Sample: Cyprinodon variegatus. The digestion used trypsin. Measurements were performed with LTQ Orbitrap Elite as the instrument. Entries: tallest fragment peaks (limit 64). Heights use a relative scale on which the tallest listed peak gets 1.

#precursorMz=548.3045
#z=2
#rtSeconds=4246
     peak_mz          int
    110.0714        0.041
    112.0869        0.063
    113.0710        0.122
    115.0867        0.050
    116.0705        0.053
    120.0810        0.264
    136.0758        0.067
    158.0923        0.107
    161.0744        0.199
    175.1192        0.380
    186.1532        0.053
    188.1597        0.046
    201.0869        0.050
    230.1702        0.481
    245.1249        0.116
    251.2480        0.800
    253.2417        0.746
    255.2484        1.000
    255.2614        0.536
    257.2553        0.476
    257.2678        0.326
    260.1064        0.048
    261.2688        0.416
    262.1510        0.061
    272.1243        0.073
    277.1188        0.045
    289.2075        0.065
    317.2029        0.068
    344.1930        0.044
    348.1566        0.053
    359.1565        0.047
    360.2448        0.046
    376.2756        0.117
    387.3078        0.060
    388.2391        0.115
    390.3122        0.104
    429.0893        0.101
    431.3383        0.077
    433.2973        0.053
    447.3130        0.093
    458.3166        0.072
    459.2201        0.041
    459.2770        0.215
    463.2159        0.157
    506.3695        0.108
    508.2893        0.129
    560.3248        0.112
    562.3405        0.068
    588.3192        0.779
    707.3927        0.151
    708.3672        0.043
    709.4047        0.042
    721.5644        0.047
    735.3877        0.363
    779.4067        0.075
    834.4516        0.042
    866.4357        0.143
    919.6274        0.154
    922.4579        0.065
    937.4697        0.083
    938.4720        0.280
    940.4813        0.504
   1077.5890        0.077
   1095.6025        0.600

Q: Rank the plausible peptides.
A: [TMT6plex]-SAAEFVSR
Confidence: 0.99

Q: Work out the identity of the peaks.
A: Imm-R-NH3 at 112.0869, Imm-F at 120.0810, y1-NH3 at 158.0923, y1 at 175.1192, whole tag at 230.1702, y2-NH3 at 245.1249, y2 at 262.1510, int AAE at 272.1243, a1 at 289.2075, b1 at 317.2029, y3-NH3 at 344.1930, int AEF at 348.1566, a2 at 360.2448, b2 at 388.2391, b3 at 459.2770, int EFVS at 463.2159, y4 at 508.2893, a4 at 560.3248, b4 at 588.3192, a5 at 707.3927, y6 at 708.3672, b5 at 735.3877, y7 at 779.4067, b6 at 834.4516, precursor at 1095.6025